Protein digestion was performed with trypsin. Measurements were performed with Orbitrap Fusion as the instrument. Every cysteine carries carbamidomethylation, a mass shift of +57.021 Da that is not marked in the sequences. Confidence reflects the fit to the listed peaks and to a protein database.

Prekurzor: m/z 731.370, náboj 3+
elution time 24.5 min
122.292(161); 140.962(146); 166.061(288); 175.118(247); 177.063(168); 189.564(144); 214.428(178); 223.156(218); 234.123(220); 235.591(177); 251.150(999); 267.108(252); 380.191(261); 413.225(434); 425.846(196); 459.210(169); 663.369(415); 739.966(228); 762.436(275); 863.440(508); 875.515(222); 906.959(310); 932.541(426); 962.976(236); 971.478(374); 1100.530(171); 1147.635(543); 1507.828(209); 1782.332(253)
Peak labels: 175.118 (y1 +R); 413.225 (y3 +HT); 663.369 (y5 +IH); 762.436 (y6 +V); 875.515 (y7 +L); 932.541 (y8 +G); 1147.635 (y10 +SQ); 863.440 (y15^2); 906.959 (y16^2 +S); 971.478 (y17^2 +E); 251.150 (b2 +LH); 380.191 (b3 +E); 459.210 (b8^2); 223.156 (a2); 267.108 (internal HE)
Best match: LHESPSEHQSQGLVIHHTR [high, 99%]
Chemical formula: C93H146N32O30
Explained intensity: 67%
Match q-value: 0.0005
Measured neutral mass: 2191.088 Da